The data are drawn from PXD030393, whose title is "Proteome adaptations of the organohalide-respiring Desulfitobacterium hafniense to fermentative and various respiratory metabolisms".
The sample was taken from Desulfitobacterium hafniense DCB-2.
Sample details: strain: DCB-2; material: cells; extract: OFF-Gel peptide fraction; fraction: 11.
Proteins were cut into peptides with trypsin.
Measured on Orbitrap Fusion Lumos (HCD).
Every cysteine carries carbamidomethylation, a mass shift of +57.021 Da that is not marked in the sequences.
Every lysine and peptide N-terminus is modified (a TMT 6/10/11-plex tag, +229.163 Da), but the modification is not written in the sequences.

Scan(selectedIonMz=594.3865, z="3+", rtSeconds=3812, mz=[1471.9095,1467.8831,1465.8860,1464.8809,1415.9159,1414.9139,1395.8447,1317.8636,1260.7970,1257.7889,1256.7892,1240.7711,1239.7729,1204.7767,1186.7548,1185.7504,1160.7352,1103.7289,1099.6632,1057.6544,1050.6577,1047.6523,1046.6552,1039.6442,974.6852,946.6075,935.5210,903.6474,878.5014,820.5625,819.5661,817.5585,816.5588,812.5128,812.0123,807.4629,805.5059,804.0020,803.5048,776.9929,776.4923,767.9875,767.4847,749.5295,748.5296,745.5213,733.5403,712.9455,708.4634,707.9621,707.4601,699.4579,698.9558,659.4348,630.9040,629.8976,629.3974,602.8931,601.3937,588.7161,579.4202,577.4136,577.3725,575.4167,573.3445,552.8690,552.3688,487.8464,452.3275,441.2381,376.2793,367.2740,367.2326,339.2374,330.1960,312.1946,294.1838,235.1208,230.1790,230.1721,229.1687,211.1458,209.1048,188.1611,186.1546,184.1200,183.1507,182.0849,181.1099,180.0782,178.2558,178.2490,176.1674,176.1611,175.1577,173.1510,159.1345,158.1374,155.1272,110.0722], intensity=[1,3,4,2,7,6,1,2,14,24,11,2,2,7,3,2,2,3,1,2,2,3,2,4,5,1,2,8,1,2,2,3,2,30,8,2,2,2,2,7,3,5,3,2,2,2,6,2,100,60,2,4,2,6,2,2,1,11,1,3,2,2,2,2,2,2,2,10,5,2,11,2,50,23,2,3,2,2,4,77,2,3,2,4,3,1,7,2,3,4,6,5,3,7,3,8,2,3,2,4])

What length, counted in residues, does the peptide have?
The peptide has 10 residues.

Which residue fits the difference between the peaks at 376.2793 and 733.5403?
They sit 357.2610 apart, and that matches lysine (K) with a TMT 6/10/11-plex tag (residue mass 357.2579).

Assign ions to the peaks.
y1+ +K at 376.2793, y2+ +K at 733.5403, y2++ at 367.2740, y4+ +GI at 903.6474, y4++ at 452.3275, y5+ +A at 974.6852, y5++ at 487.8464, y6+ +E at 1103.7289, y6++ at 552.3688, y7+ +T at 1204.7767, y7++ at 602.8931, y8+ +L at 1317.8636, y8++ at 659.4348, y9+ +P at 1414.9139, y9++ at 707.9621, b1+ +H at 367.2326, b1++ at 184.1200, b3+ +PL at 577.3725, b5+ +TE at 807.4629, b6+ +A at 878.5014, b7+ +G at 935.5210, y9-H2O++ at 698.9558, a1+ at 339.2374, parent-NH3+++ at 588.7161, int PLT-H2O at 294.1838, int PLT at 312.1946, int PLTE at 441.2381, H immonium at 110.0722, tag ion at 230.1721, y6++ 13C at 552.8690, y9++ 13C at 708.4634, y9+ 13C at 1415.9159

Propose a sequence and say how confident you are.
HPLTEAGIKK (confidence 99%)

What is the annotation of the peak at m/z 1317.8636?
The peak at m/z 1317.8636 is y8+: the last 8 residues (LTEAGIKK), charge 1+.